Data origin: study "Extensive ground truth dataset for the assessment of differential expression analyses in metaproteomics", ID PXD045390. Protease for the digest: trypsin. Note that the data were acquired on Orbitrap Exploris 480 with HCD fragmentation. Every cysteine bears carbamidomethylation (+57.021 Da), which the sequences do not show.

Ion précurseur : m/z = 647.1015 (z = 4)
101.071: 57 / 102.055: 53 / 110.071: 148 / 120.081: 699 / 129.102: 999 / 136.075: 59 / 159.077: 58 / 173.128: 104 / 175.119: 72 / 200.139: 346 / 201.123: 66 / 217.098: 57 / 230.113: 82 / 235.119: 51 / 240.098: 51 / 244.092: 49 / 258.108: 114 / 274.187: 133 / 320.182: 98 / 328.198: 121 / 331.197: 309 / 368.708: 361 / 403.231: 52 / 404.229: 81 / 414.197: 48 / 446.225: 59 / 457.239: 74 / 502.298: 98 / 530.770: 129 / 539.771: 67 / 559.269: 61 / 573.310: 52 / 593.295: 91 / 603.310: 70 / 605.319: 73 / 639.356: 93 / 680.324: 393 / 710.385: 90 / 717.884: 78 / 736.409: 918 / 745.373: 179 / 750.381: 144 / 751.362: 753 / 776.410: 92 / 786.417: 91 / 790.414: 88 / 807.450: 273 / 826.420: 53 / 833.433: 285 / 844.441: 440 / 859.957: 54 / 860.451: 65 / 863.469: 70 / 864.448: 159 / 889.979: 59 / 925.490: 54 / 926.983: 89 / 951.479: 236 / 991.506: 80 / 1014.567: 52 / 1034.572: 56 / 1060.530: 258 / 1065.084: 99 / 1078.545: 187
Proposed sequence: AKQEPLTVFHSALENIAPHVEVR
Estimated confidence: 0.99
Modified residues: none
Molecular formula: C116H185N33O34
Monoisotopic mass: 2584.3762 Da
Precursor error: +0.3 ppm
Intensity explained: 52%
Backbone bonds with an ion: 15 of 22
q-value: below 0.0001
Protein match: Small ribosomal subunit protein uS7 (rpsG, Q1MIE5)
Residues: 54-76
Species: Rhizobium johnstonii
Neutral mass: 2584.377 Da
Residues whose order the peaks leave open: A1-K2, P5-V8, S11-E14
Explained peaks:
- 736.409: y6
- 120.081: imm. F
- 368.708: y6++
- 200.139: b2
- 833.433: b15++
- 807.450: y7
- 110.071: imm. H
- 274.187: y2
- 328.198: b3
- 258.108: internal-QE
- 173.128: internal-TV-CO
- 1065.084: y19++
- 502.298: y4
- 320.182: y5++
- 639.356: y5
- 776.410: b14++
- 786.417: y14++
- 710.385: y19+++
- 790.414: y7-NH3
- 230.113: internal-QE-CO
- 404.229: y7++
- 717.884: y13++
- 457.239: b4
- 175.119: y1
- 201.123: internal-TV
- 860.451: y15++ isotope
- 889.979: b16++
- 159.077: internal-SA
- 101.071: imm. Q
- 1034.572: y9
- 925.490: b17++
- 859.957: y15++
- 102.055: imm. E
- 573.310: y10-H2O++
- 1014.567: b9
- 403.231: y3
- 240.098: internal-QE-H2O
- 235.119: internal-PH
- 244.092: internal-EN
Further peaks fit a co-eluting peptide: ATIKTDDVFSIASFDPSK, 3+, precursor 648.00. Ions: y3 331.197, y4 446.225, y5 593.295, y6 680.324, b7 745.373, y7 751.362, b8 844.441, y8 864.448, y9 951.479, b9 991.506, b10 1078.545